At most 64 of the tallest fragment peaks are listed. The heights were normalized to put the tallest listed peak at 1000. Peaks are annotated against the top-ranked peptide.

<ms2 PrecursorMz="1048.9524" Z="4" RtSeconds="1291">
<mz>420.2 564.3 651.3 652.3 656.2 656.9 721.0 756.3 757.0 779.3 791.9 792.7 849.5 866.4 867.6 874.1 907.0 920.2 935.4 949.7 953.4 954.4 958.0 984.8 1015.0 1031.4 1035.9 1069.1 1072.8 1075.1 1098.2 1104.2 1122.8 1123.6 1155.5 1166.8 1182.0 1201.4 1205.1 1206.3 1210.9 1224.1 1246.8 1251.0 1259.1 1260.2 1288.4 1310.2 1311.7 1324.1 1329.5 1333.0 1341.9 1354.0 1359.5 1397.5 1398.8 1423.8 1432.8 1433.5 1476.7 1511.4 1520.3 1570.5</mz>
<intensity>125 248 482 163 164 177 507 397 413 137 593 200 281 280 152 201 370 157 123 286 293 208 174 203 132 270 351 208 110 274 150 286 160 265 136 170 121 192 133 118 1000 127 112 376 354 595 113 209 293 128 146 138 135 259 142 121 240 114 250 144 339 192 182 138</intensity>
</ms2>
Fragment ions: 420.2 [y4+]; 564.3 [y6+]; 651.3 [y7+]; 652.3 [y7+ isotope]; 721.0 [b11++]; 756.3 [b12++]; 779.3 [y8+]; 791.9 [b13++]; 849.5 [b14++]; 866.4 [y9+]; 867.6 [y9+ isotope]; 907.0 [b15++]; 935.4 [y10-H2O+]; 953.4 [y10+]; 954.4 [y10+ isotope]; 1015.0 [b17++]; 1155.5 [y12+]; 1166.8 [b20++]; 1182.0 [y25-H2O++]; 1251.0 [b22-H2O++ or b22-NH3++]; 1310.2 [b23++]; 1311.7 [b10+]; 1329.5 [y14+]; 1341.9 [y28++]; 1354.0 [b24++]; 1432.8 [b26++ or y30-H2O++]; 1570.5 [b29++]
Leading candidate: (tmt)-LHSAEQDADDEAADDTDDTSSVTSSASSTTSSQSGSGTSR, 0.99
PTMs: a TMT 6/10/11-plex tag on the N-terminus
Formula: C158[13C]4H259N48[15N]O81
Calculated monoisotopic mass: 4191.7758 Da
Error: +1.1 ppm
Backbone bonds with an ion: 19 of 39
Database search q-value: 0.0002
Source protein: (E3-independent) E2 ubiquitin-conjugating enzyme (UBE2O, Q9C0C9)
Species: Homo sapiens

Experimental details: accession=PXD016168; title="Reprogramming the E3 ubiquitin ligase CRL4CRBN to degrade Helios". This one is from Homo sapiens. Experimental condition: run type: fraction series; strain: Jurkat; material: cells; health: T-cell acute lymphoblastic leukemia cell line; time: 4 hours; tmt channels: vehicle (DMSO) x3, ALV1 1 µM, ALV2 1 µM; fraction: 1. Proteolytic enzyme: trypsin. Fragmentation: CID; instrument: Orbitrap Fusion Lumos. The fragment scans are low resolution (about ±0.5 m/z).